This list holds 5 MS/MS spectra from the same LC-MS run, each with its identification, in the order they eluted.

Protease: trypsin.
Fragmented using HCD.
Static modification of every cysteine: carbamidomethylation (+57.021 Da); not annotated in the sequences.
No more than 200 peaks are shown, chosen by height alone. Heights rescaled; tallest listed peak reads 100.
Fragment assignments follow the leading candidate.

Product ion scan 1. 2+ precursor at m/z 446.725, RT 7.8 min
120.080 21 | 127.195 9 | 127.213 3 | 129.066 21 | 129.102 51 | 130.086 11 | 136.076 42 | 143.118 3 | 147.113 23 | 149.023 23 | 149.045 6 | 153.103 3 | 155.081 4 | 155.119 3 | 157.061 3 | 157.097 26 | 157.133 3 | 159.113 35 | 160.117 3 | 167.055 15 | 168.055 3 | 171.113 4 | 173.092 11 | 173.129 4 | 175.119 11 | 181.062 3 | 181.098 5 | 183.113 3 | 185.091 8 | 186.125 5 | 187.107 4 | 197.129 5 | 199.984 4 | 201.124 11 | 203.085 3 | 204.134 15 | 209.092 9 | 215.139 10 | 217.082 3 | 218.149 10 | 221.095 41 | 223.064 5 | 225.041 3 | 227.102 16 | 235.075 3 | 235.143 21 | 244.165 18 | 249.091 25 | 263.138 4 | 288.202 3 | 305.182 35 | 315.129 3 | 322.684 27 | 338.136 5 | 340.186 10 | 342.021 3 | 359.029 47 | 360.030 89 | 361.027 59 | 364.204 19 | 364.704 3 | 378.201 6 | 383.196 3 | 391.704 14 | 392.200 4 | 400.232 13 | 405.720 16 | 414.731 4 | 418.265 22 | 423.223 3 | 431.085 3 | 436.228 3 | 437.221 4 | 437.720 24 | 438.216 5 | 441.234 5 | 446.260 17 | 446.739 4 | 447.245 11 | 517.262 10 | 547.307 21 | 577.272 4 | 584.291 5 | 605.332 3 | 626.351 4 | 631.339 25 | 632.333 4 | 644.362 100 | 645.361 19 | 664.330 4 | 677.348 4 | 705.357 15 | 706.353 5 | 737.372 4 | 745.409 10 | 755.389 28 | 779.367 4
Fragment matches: y1 = 147.11; y2 = 204.13; y3 = 305.18; y4 = 418.27; y5 = 547.31; y6 = 644.36; y6^2+ = 322.68; y7 = 745.41; b2 = 249.09; y1-18 = 129.10; y1-17 = 130.09; y2-18 = 186.13; y2-17 = 187.11; y4-17^2+ = 201.12; y6-18 = 626.35; y7-18^2+ = 364.20; b2-64 = 185.09; a2 = 221.10; prec-18^2+ = 437.72; internal PEI = 340.19; internal TPEI = 441.23; y7-18^2+ M+1 = 364.70; y6 M+1 = 645.36
Sequence: M[Oxidation]TPEITGK [confident]
Theoretical neutral mass: 891.4372 Da; Bond coverage: 7 of 7

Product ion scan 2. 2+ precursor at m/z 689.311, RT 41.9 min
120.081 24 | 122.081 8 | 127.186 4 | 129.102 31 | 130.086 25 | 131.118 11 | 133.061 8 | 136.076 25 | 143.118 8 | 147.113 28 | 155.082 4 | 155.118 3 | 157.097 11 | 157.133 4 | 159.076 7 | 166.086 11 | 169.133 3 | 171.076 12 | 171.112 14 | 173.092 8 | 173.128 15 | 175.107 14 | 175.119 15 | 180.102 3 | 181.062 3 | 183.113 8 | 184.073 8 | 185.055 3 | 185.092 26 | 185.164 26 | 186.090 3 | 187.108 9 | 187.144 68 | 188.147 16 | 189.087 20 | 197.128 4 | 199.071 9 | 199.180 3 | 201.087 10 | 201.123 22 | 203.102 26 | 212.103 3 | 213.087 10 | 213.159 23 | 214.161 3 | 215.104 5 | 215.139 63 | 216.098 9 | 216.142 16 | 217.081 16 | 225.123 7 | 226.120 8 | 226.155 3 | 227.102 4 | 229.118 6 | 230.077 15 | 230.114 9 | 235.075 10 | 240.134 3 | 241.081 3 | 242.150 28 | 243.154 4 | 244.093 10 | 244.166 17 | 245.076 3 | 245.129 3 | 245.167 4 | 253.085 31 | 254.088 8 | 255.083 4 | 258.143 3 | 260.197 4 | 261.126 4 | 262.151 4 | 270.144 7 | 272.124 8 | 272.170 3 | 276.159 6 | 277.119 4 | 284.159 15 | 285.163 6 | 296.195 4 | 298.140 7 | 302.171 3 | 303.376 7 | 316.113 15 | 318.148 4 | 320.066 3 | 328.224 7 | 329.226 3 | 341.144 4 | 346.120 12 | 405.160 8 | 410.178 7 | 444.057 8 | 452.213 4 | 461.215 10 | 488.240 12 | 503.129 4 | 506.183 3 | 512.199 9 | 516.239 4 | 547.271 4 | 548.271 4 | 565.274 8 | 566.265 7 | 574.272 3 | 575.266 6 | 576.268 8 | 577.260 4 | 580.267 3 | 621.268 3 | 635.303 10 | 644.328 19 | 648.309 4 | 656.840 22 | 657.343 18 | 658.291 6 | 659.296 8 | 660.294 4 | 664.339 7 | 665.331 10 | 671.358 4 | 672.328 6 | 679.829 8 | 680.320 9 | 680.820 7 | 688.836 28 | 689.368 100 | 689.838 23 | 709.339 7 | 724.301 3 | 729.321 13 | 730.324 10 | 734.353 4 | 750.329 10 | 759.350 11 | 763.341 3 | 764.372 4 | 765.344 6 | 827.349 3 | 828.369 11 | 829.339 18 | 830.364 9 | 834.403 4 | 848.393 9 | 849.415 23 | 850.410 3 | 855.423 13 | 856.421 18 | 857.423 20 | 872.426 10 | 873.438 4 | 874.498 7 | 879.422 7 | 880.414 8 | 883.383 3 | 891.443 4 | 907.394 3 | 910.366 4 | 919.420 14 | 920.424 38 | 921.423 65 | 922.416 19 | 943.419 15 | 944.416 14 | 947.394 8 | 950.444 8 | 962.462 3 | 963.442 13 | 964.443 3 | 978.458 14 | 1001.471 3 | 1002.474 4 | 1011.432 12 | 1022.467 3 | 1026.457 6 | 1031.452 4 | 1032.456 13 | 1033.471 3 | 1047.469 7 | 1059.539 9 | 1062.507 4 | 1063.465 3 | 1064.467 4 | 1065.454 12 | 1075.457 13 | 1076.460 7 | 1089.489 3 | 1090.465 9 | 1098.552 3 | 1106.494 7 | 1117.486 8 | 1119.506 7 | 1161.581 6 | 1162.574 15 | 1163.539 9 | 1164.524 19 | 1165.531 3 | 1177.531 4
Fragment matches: y1 = 147.11; y2 = 276.16; y4 = 488.24; y5 = 635.30; y6 = 750.33; y8 = 963.44; y9 = 1062.51; y10 = 1177.53; b2 = 201.09; b3 = 316.11; y1-18 = 129.10; y1-17 = 130.09; y2-18 = 258.14; y10-18^2+ = 580.27; b5-17 = 512.20; a2 = 173.09; F immonium = 120.08; y8 M+1 = 964.44
Sequence: AEDVNVDFPDEK [fairly confident]
Theoretical neutral mass: 1376.6096 Da; Bond coverage: 8 of 11; From protein: Spectrin beta chain, non-erythrocytic 1 (SPTBN1, A0A2B4S1N6)

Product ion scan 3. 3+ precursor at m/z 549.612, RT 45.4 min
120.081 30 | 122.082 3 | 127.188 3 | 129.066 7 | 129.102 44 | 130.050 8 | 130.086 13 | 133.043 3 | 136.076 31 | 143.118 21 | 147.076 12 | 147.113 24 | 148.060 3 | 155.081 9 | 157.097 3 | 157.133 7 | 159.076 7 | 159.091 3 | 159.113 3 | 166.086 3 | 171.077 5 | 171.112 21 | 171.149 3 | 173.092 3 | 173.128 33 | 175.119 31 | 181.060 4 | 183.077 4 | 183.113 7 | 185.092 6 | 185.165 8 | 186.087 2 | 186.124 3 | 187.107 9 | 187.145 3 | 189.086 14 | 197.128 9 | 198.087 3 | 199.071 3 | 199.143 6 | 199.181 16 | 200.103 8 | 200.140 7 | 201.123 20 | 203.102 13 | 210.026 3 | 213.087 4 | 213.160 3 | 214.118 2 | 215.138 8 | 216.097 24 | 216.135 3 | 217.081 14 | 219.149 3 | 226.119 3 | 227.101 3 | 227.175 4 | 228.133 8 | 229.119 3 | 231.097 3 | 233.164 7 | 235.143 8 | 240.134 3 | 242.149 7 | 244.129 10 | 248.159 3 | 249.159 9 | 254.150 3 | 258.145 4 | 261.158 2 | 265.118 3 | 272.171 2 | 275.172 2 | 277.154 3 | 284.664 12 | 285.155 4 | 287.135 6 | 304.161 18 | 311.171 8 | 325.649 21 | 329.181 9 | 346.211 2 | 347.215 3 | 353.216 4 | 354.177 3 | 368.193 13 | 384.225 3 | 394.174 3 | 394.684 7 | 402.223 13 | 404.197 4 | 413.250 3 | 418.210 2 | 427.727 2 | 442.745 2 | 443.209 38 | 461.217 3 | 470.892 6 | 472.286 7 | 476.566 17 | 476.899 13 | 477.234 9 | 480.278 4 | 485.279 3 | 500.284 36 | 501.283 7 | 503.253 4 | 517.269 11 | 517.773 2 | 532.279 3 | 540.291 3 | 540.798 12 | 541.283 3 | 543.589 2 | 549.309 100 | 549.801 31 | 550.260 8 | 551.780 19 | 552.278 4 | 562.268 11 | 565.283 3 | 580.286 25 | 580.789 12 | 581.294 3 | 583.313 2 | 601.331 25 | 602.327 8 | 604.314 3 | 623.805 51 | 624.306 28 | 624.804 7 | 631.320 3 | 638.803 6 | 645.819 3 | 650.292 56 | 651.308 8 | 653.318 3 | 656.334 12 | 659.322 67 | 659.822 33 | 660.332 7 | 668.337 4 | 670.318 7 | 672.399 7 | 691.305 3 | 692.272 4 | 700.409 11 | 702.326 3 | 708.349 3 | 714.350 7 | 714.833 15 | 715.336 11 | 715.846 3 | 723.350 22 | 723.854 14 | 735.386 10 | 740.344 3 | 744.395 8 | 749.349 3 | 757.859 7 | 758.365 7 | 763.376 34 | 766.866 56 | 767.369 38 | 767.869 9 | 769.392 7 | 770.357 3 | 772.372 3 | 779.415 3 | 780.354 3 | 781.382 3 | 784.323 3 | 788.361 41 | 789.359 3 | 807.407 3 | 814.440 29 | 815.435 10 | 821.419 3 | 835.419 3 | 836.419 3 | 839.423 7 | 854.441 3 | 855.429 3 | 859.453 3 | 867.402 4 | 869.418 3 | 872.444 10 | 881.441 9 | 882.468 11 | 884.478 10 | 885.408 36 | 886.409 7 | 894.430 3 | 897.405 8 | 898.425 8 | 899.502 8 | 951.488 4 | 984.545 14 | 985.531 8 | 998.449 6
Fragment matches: y1 = 175.12; y2 = 304.16; y6^2+ = 402.22; y8^2+ = 503.25; y9^2+ = 551.78; y10^2+ = 580.29; y11^2+ = 623.81; y12^2+ = 659.32; y13^2+ = 723.35; y14^2+ = 766.87; b2 = 201.12; b3 = 329.18; y2-17 = 287.14; y13-18^2+ = 714.35; y13-17^2+ = 714.83; y14-18^2+ = 757.86; y14-17^2+ = 758.37; b2-18 = 183.11; b3-18 = 311.17; a2 = 173.13; internal ASG-18 = 198.09; internal ASG = 216.10; internal TLRE = 500.28; internal TLRE M+1 = 501.28; y9^2+ M+1 = 552.28; y10^2+ M+1 = 580.79; y10^2+ M+2 = 581.29; y11^2+ M+1 = 624.31; y11^2+ M+2 = 624.80; y12^2+ M+1 = 659.82; y13-17^2+ M+1 = 715.34; y13^2+ M+1 = 723.85; y14^2+ M+1 = 767.37; y14^2+ M+2 = 767.87
Sequence: ISQASGPSDTLREER as its M+1 isotope [confident]
Theoretical neutral mass: 1644.8067 Da; Bond coverage: 10 of 14; From protein: Uncharacterized protein (AWC38_SpisGene1471, A0A2B4SYK6)

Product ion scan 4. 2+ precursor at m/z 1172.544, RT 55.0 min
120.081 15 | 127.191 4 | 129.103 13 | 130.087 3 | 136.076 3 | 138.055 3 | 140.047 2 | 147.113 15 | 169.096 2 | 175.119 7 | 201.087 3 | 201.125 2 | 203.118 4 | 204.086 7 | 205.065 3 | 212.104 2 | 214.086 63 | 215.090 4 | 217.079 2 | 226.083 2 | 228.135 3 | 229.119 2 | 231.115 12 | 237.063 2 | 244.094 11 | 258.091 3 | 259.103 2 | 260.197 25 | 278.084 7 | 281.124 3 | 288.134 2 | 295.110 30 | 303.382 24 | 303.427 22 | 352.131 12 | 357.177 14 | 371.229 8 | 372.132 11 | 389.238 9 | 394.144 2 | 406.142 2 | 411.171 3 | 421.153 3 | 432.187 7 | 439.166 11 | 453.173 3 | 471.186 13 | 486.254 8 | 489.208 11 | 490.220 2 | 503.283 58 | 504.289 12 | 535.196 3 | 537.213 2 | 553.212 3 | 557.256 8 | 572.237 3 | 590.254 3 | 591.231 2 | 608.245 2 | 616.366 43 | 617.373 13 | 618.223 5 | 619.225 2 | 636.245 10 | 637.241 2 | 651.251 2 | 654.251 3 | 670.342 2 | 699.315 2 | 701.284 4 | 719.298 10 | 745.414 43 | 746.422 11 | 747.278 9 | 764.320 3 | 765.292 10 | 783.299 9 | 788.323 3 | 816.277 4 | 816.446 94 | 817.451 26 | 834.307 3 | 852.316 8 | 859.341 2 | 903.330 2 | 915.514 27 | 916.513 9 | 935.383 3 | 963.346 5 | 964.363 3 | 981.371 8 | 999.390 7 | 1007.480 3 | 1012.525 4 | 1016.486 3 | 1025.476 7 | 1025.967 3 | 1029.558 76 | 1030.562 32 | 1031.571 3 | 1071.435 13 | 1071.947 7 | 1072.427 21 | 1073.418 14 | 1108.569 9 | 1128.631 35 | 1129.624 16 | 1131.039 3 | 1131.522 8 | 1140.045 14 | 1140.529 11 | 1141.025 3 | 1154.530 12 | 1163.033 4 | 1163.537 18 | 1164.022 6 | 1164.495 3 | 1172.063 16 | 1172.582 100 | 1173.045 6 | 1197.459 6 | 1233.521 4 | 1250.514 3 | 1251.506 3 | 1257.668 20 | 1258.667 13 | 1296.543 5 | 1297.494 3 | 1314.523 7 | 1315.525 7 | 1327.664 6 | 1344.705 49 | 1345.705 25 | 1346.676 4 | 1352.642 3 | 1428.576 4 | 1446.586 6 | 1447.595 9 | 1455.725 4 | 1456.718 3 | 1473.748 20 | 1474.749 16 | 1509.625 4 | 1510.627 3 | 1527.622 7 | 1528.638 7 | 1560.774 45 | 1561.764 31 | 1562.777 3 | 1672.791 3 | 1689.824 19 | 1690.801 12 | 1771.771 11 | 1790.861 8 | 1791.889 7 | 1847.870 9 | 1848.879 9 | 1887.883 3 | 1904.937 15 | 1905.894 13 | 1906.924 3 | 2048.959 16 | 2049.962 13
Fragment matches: y1 = 147.11; y2 = 260.20; y3 = 389.24; y4 = 503.28; y5 = 616.37; y6 = 745.41; y7 = 816.45; y8 = 915.51; y9 = 1029.56; y10 = 1128.63; y11 = 1257.67; y12 = 1344.71; y13 = 1473.75; y14 = 1560.77; y15 = 1689.82; y16 = 1790.86; y17 = 1847.87; y18 = 1904.94; y20 = 2048.96; b2 = 295.11; b3 = 352.13; b4 = 439.17; b6 = 553.21; b7 = 654.25; b8 = 783.30; b10 = 999.39; b13 = 1314.52; b14 = 1428.58; b15 = 1527.62; y1-18 = 129.10; y1-17 = 130.09; y3-18 = 371.23; y4-17 = 486.25; y9-17 = 1012.53; y12-17 = 1327.66; y13-18 = 1455.73; y15-17 = 1672.79; y18-17 = 1887.88; y20-17^2+ = 1016.49; b2-64 = 231.12; b3-64 = 288.13; b4-18 = 421.15; b5-64 = 432.19; b6-64 = 489.21; b6-18 = 535.20; b7-64 = 590.25; b7-18 = 636.25; b8-64 = 719.30; b8-18 = 765.29; b9-18 = 852.32; b10-18 = 981.37; b12-18 = 1197.46; b13-64 = 1250.51; b15-18 = 1509.63; a4 = 411.17; prec-64^2+ = 1140.05; prec-18^2+ = 1163.03; prec-17^2+ = 1163.54; internal AE = 201.09; internal EV-28 = 201.13; internal M[Oxidation]G = 205.07; internal NE-18 = 226.08; internal IN = 228.14; internal EV = 229.12; internal NE = 244.09; internal GSGG = 259.10; internal EIN = 357.18; F immonium = 120.08; y4 M+1 = 504.29; y5 M+1 = 617.37; y6 M+1 = 746.42; y7 M+1 = 817.45; y8 M+1 = 916.51; y9 M+1 = 1030.56; y9 M+2 = 1031.57; y11 M+1 = 1258.67; b13 M+1 = 1315.53; y12 M+1 = 1345.71; y13-18 M+1 = 1456.72; y13 M+1 = 1474.75; b15-18 M+1 = 1510.63; b15 M+1 = 1528.64; y14 M+1 = 1561.76; y14 M+2 = 1562.78; y17 M+1 = 1848.88; y20 M+1 = 2049.96
Sequence: FM[Oxidation]GSGGTESESEVNVAEINELK as its M+1 isotope [confident]
Theoretical neutral mass: 2342.0584 Da; Bond coverage: 20 of 21

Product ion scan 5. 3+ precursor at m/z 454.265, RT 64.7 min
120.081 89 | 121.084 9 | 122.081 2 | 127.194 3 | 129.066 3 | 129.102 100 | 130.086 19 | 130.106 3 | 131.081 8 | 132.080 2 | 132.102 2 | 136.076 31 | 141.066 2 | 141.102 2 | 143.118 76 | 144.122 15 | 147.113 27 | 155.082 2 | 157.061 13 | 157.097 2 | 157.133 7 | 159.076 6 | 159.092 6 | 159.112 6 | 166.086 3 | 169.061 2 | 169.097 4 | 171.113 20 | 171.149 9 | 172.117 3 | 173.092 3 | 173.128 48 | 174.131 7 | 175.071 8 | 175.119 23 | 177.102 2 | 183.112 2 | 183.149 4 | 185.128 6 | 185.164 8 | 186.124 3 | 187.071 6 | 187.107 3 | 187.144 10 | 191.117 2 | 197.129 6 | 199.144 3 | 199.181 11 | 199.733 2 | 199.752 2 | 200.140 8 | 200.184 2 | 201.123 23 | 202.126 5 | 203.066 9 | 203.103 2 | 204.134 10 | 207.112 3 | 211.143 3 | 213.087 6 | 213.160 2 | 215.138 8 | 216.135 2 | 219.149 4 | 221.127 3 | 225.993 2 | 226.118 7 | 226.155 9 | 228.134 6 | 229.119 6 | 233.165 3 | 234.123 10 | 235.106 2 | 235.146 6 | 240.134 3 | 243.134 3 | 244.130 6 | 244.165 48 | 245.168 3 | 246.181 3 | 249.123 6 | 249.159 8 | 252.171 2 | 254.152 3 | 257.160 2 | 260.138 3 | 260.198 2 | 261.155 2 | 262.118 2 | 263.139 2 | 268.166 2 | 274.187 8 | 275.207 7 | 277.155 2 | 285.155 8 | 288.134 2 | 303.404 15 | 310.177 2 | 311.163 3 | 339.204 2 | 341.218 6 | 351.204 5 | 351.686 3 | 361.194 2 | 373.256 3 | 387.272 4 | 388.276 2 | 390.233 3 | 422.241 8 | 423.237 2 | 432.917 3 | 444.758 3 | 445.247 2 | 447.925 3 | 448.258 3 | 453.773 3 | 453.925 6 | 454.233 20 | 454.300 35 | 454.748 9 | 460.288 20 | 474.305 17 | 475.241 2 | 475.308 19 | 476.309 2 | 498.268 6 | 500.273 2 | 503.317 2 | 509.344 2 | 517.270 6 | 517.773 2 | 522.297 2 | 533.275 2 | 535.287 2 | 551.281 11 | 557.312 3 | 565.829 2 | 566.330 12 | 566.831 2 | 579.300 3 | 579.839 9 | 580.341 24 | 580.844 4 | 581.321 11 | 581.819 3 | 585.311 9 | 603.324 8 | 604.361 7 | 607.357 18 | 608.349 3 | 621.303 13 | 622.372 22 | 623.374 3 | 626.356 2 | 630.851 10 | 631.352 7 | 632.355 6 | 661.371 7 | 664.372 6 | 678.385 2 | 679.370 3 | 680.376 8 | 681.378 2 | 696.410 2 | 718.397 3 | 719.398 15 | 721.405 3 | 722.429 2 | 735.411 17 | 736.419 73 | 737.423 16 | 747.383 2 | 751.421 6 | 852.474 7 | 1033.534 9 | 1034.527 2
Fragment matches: y1 = 147.11; y2 = 204.13; y3 = 351.20; y4 = 422.24; y5 = 551.28; y6 = 664.37; y7 = 735.41; y11 = 1033.53; y11^2+ = 517.27; y12^2+ = 581.32; y13^2+ = 630.85; b2 = 199.14; b8 = 696.41; y1-18 = 129.10; y1-17 = 130.09; y2-18 = 186.12; y2-17 = 187.11; y5-18 = 533.28; b7-18 = 607.36; b7-17 = 608.35; b8-18 = 678.39; b8-17 = 679.37; a2 = 171.15; prec-18^3+ = 447.93; prec^3+ = 453.93; F immonium = 120.08; F immonium M+1 = 121.08; y1-18 M+1 = 130.11; prec-18^3+ M+1 = 448.26; y11^2+ M+1 = 517.77; y12^2+ M+1 = 581.82; y13^2+ M+1 = 631.35; b8-17 M+1 = 680.38; b8-17 M+2 = 681.38; y7 M+1 = 736.42; y7 M+2 = 737.42
Sequence: VVKPGSGALEAFGK as its M+1 isotope [fairly confident]
Theoretical neutral mass: 1358.7558 Da; Bond coverage: 10 of 13